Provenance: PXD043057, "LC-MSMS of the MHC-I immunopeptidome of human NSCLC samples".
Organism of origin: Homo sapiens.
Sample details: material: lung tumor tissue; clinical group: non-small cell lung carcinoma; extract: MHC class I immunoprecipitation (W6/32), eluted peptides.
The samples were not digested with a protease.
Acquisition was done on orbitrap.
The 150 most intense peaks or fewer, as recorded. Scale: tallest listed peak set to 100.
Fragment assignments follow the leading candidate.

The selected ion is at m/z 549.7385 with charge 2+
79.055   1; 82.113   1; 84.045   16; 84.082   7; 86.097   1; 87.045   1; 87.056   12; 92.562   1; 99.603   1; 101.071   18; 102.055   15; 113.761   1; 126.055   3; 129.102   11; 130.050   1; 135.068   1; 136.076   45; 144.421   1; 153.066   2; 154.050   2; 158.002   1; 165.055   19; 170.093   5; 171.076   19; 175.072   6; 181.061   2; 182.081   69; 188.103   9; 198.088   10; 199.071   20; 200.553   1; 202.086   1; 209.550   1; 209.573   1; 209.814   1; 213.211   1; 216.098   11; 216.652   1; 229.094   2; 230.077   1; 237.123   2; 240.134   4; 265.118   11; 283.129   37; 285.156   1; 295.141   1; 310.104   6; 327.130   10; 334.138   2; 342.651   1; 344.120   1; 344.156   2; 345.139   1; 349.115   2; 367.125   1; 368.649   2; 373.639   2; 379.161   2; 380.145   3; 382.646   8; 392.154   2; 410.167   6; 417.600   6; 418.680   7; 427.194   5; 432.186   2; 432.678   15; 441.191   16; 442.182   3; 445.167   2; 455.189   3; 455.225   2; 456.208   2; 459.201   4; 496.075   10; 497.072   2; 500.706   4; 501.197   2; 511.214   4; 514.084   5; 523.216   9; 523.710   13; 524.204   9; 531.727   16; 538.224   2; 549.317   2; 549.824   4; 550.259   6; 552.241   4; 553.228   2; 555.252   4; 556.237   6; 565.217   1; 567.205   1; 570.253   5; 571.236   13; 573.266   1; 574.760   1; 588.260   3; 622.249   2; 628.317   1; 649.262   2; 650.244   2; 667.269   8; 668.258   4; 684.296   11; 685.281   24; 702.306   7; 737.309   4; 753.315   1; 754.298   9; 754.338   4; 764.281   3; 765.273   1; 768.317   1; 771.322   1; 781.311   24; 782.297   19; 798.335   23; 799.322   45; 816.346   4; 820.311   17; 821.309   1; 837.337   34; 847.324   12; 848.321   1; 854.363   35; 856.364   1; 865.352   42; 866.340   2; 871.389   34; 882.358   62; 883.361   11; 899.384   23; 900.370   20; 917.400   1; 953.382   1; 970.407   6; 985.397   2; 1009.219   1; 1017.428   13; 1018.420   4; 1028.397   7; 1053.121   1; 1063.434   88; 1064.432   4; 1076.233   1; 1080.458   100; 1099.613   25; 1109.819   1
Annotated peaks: y1 +Y 182.081 | y2 +T 283.129 | y4 +NN 511.214 | y6 +KD 754.338 | y8 +SE 970.407 | b2 +QS 216.098 | b3 +E 345.139 | b4^2 +K 237.123 | b5 +D 588.260 | b6 +N 702.306 | b7 +N 816.346 | b8 +T 917.400 | b8^2 459.201 | y2-H2O 265.118 | y3-H2O 379.161 | y3-NH3 380.145 | y6-NH3 737.309 | y8-NH3 953.382 | b2-H2O 198.088 | b2-NH3 199.071 | b3-H2O 327.130 | b4-H2O 455.225 | b4-NH3 456.208 | b5-H2O 570.253 | b5-NH3 571.236 | b6-H2O 684.296 | b6-NH3 685.281 | b6-H2O^2 342.651 | b7-H2O 798.335 | b7-NH3 799.322 | b8-H2O 899.384 | b8-NH3 900.370 | a1 101.071 | a2 188.103 | internal DNN 344.120 | internal DNNT 445.167 | imm. E-H2O 84.045 | imm. K-NH3 84.082 | imm. N 87.056 | imm. E 102.055 | imm. Y 136.076
Hits:
1. QSEKDNNTY (firm, 99%)
Modified residues: none
Chemical formula: C44H67N13O20
Mass error: -0.1 ppm
Share of listed intensity explained: 37%
Bond coverage: 8 of 8
From protein: Immunoglobulin superfamily member 6 (IGSF6, O95976)
Location: 221-229
Organism: Homo sapiens
Precursor neutral mass: 1097.462 Da